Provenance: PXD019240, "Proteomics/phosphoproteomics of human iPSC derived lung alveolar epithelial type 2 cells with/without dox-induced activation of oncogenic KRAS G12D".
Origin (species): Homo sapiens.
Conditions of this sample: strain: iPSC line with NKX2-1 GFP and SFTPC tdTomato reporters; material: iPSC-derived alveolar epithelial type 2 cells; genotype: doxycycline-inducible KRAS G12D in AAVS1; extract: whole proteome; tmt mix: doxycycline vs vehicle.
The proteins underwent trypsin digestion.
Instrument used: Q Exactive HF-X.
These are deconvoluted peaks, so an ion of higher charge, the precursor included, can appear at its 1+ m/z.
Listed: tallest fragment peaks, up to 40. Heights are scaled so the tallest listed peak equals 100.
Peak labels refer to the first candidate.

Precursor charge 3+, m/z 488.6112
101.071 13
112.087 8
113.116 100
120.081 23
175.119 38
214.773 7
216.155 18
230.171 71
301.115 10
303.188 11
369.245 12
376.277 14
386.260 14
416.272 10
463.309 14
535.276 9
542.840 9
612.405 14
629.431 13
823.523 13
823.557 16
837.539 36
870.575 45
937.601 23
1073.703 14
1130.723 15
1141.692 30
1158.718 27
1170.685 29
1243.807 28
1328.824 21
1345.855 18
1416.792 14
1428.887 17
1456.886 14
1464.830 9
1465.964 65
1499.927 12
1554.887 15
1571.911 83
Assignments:
whole tag 230.17
y1 175.12
b3 535.28
imm(R-NH3) 112.09
Interpretation: (tmt)-SSMPWNK(tmt)R (good, 90%)
Mods: a TMT 6/10/11-plex tag on the N-terminus and a TMT 6/10/11-plex tag on K7 | Theoretical neutral mass: 1462.8120 Da | Share of listed intensity explained: 13% | Cleavages seen: 2 of 7 | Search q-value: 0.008 | From protein: RNA cytosine C(5)-methyltransferase NSUN2 (NSUN2, Q08J23) | Protein positions: 431-438 | Neutral mass: 1462.812 Da | Order taken from the database: S1-M3, P4-K7